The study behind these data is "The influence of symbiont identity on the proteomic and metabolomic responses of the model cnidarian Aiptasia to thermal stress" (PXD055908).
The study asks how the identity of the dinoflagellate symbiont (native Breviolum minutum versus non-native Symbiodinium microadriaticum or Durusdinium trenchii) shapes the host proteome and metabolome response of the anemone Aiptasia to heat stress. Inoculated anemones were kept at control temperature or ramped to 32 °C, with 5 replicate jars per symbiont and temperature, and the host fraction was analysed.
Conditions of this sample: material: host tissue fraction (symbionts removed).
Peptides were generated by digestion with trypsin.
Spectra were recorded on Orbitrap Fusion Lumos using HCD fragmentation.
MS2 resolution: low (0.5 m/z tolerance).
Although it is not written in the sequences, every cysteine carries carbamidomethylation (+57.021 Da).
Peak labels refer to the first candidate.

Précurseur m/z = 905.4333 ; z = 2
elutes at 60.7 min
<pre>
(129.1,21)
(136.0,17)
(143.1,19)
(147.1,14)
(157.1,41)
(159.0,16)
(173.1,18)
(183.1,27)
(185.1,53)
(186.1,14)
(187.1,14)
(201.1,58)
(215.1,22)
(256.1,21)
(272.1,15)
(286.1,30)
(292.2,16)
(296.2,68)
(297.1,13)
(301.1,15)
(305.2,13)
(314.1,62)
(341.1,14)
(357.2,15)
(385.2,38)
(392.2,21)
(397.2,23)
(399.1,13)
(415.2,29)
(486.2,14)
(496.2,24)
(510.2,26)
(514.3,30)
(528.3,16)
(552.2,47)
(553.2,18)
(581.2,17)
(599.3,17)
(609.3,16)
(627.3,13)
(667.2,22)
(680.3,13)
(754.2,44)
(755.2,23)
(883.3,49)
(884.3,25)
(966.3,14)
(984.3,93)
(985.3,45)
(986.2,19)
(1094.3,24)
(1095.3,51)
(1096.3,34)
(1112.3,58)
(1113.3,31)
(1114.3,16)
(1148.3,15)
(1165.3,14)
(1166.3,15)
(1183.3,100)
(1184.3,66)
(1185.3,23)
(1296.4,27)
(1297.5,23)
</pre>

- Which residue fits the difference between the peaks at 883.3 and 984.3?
  For a gap of 101.0, the match is threonine (T), with residue mass 101.0.

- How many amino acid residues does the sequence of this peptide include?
  17 amino acid residues.

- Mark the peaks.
  129.1: y1-H2O
147.1: y1
173.1: a2
183.1: b2-H2O
201.1: b2
286.1: a3
296.2: b3-H2O
305.2: y3
314.1: b3
357.2: a4
385.2: b4
392.2: y4
486.2: a5
496.2: b5-H2O
514.3: b5
552.2: y5
553.2: y5 M+1
599.3: a6
609.3: b6-H2O
627.3: b6
667.2: y6
680.3: b7-H2O
754.2: y7
755.2: y7 M+1
883.3: y8
884.3: y8 M+1
984.3: y9
985.3: y9 M+1
1112.3: y10
1113.3: y10 M+1
1183.3: y11
1184.3: y11 M+1
1296.4: y12
1297.5: y12 M+1

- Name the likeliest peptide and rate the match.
  VTLAELAQTESDCSSAK (99%)

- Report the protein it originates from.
  Peptidyl-prolyl cis-trans isomerase (A0A913Y6X7), residues 85 to 101.

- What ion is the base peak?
  The ion y11 accounts for m/z 1183.3: the last 11 residues (AQTESDCSSAK), charge 1+.

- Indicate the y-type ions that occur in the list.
  y1, y3, y4, y5, y6, y7, y8, y9, y10, y11 and y12.

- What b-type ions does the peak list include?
  b2, b3, b4, b5 and b6.